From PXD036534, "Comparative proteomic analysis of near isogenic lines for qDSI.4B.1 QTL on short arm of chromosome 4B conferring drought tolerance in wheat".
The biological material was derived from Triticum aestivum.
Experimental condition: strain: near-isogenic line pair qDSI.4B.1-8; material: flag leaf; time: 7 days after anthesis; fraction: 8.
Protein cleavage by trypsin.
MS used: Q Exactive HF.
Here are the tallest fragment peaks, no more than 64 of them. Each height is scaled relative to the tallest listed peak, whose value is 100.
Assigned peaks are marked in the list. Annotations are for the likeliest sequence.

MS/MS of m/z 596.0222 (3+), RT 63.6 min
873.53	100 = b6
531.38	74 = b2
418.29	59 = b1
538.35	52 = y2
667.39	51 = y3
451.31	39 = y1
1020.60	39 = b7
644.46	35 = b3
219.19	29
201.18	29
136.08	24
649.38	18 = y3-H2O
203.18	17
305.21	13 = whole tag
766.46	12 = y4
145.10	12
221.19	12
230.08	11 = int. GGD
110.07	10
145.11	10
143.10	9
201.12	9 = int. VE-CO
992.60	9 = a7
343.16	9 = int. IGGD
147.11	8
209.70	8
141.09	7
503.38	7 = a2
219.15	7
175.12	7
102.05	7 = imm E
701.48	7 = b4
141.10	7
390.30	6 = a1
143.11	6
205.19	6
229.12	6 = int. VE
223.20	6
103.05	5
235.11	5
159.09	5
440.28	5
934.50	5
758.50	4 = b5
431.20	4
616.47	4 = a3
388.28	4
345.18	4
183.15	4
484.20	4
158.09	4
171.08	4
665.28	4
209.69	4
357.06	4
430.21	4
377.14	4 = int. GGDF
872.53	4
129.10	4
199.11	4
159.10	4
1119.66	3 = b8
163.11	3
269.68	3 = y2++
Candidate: (itraq8)-LLIGGDFVESK(itraq8) [99%]
Molecular formula: C68[13C]14H136N18[15N]2O23
Calculated monoisotopic mass: 1785.0498 Da
Error: -2.8 ppm
Bonds covered: 10 of 10
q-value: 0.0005
Precursor neutral mass: 1785.045 Da